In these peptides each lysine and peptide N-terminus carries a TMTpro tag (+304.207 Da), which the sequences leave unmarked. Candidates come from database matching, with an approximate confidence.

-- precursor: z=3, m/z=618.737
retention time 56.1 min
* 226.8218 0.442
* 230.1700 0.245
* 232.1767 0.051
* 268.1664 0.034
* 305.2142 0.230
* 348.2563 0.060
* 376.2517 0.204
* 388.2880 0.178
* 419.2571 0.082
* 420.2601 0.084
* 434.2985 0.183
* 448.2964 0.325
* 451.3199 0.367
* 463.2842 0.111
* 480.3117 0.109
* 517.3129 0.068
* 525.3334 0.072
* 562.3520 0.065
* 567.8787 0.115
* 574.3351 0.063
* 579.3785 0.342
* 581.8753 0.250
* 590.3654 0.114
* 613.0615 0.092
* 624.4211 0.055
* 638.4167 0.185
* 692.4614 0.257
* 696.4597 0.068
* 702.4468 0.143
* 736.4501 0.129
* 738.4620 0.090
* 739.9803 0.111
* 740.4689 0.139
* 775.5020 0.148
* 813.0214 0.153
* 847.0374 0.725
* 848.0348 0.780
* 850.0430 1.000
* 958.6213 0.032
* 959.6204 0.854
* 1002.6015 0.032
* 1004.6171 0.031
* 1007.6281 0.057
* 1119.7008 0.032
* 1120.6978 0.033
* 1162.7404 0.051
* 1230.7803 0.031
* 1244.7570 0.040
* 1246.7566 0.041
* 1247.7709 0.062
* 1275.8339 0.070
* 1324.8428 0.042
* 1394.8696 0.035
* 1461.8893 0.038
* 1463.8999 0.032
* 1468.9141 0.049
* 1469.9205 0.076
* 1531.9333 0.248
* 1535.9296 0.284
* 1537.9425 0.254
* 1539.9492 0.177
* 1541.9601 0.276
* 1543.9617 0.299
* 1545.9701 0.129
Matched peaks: int. PGL (268.1664), cleaved tag (305.2142), a1 (348.2563), b1 (376.2517), b3^2 (448.2964), y1 (451.3199), b2 (463.2842), y6^2 (480.3117), b5^2 (525.3334), y2-NH3 (562.3520), y2 (579.3785), b6^2 (581.8753), precursor-NH3^3 (613.0615), b7^2 (638.4167), y3 (692.4614), y7^2 (696.4597), b8^2 (702.4468), y8^2 (739.9803), y6 (959.6204), b6 (1162.7404), b7 (1275.8339)
ID: ASKPGLLQK, near certain, 99%
Chemical formula: C66[13C]21H151N15[15N]6O21 | Cleavages seen: 7 of 8 | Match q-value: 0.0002 | From protein: Component of the Tol biopolymer transport system (Bd2053, Q6MLF8) | Organism: Bdellovibrio bacteriovorus | Precursor neutral mass: 1853.189 Da

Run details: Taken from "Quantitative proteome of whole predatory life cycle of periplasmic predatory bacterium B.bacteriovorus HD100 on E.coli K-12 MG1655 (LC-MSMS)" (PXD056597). Species sampled: Bdellovibrio bacteriovorus HD100. Sample details: strain: HD100 and K-12 MG1655; material: cell pellet; genotype: wild type; medium: Ca/HEPES buffer. Protease for the digest: trypsin. The instrument used was Orbitrap Fusion Lumos.